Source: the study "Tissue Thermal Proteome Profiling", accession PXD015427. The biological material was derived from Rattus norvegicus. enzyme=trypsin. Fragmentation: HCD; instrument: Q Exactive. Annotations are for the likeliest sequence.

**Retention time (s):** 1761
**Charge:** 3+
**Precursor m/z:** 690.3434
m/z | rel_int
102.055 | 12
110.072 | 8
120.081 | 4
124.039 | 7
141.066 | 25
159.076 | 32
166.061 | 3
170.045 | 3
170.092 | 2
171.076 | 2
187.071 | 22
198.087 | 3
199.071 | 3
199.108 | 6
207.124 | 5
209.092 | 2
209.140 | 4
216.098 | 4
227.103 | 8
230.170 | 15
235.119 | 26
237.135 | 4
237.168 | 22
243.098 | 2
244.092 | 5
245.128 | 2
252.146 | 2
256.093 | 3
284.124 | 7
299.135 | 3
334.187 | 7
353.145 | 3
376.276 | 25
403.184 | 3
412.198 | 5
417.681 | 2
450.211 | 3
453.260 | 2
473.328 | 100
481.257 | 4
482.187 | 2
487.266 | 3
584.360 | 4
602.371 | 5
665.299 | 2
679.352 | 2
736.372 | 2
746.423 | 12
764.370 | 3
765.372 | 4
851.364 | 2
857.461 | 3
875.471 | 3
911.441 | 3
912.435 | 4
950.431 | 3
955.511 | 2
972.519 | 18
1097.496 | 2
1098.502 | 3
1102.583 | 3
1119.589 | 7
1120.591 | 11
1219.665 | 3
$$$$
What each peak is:
y1 +K[TMT6plex] 376.276
y2 +P 473.328
y2++ 237.168
y3 +E 602.371
y5 +GS 746.423
y6 +E 875.471
y7 +P 972.519
y8 +F 1119.589
b2 +GE 187.071
b3 +G 244.092
b9 851.364
b10 +V 950.431
b11 +F 1097.496
y3-H2O 584.360
y6-H2O 857.461
a2 159.076
a3 216.098
internal PE-CO 199.108
internal PH-CO 207.124
internal PE-H2O 209.092
internal HV-CO 209.140
internal PE 227.103
internal PH 235.119
internal HV 237.135
internal FP 245.128
internal PEG 284.124
internal PHV 334.187
internal TNPH 450.211
internal PHVF 481.257
immonium E 102.055
immonium H 110.072
immonium F 120.081
cleaved tag 230.170
b11 isotope 1098.502
Call: GEGGTTNPHVFPEGSEPK[TMT6plex] (99%)
Mods: a TMT 6/10/11-plex tag on K18
Explained intensity: 77%
Bonds covered: 10 of 17